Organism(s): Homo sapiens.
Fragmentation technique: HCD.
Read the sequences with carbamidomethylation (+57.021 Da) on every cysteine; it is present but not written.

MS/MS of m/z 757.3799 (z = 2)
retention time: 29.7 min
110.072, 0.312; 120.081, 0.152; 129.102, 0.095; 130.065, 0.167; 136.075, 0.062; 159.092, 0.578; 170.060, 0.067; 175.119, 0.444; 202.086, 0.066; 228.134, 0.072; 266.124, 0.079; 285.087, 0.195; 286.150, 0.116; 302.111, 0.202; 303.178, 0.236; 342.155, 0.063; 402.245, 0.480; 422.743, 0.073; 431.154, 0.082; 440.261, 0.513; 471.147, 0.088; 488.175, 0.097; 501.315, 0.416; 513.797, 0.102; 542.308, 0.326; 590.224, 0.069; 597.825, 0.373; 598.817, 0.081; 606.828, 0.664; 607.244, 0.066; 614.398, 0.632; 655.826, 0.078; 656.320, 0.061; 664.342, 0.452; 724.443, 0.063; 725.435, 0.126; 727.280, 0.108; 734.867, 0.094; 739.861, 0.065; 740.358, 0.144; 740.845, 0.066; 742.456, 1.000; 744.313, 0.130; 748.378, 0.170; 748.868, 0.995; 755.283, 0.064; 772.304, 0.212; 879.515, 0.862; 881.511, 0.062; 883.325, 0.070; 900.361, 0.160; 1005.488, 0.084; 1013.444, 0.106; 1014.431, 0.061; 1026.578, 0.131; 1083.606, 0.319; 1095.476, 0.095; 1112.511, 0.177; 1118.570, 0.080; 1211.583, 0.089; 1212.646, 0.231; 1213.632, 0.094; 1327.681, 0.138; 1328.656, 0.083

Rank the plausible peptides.
1. WDEGFHQLVVQR | 0.99

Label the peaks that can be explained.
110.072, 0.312 imm H; 120.081, 0.152 imm F; 129.102, 0.095 n/a; 130.065, 0.167 n/a; 136.075, 0.062 n/a; 159.092, 0.578 imm W; 170.060, 0.067 n/a; 175.119, 0.444 y1+; 202.086, 0.066 n/a; 228.134, 0.072 int VQ; 266.124, 0.079 int HQ; 285.087, 0.195 n/a; 286.150, 0.116 y2-NH3+; 302.111, 0.202 b2+; 303.178, 0.236 y2+; 342.155, 0.063 int GFH; 402.245, 0.480 y3+; 422.743, 0.073 n/a; 431.154, 0.082 b3+; 440.261, 0.513 y7++; 471.147, 0.088 n/a; 488.175, 0.097 b4+; 501.315, 0.416 y4+; 513.797, 0.102 y8++; 542.308, 0.326 y9++; 590.224, 0.069 n/a; 597.825, 0.373 y10-H2O++; 598.817, 0.081 n/a; 606.828, 0.664 y10++; 607.244, 0.066 n/a; 614.398, 0.632 y5+; 655.826, 0.078 y11-NH3++; 656.320, 0.061 n/a; 664.342, 0.452 y11++; 724.443, 0.063 n/a; 725.435, 0.126 y6-NH3+; 727.280, 0.108 n/a; 734.867, 0.094 n/a; 739.861, 0.065 n/a; 740.358, 0.144 n/a; 740.845, 0.066 n/a; 742.456, 1.000 y6+; 744.313, 0.130 a6+; 748.378, 0.170 precursor-H2O++; 748.868, 0.995 precursor-NH3++; 755.283, 0.064 n/a; 772.304, 0.212 b6+; 879.515, 0.862 y7+; 881.511, 0.062 n/a; 883.325, 0.070 b7-NH3+; 900.361, 0.160 b7+; 1005.488, 0.084 n/a; 1013.444, 0.106 b8+; 1014.431, 0.061 n/a; 1026.578, 0.131 y8+; 1083.606, 0.319 y9+; 1095.476, 0.095 b9-NH3+; 1112.511, 0.177 b9+; 1118.570, 0.080 n/a; 1211.583, 0.089 b10+; 1212.646, 0.231 y10+; 1213.632, 0.094 n/a; 1327.681, 0.138 y11+; 1328.656, 0.083 n/a

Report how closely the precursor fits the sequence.
That is an error of -1.4 ppm, since the calculated m/z is 757.3810.

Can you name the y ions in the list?
y1, y2, y3, y4, y5, y6, y7, y8, y9, y10 and y11.

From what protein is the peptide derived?
Mannosyl-oligosaccharide glucosidase (MOGS, Q13724), residues 450 to 461.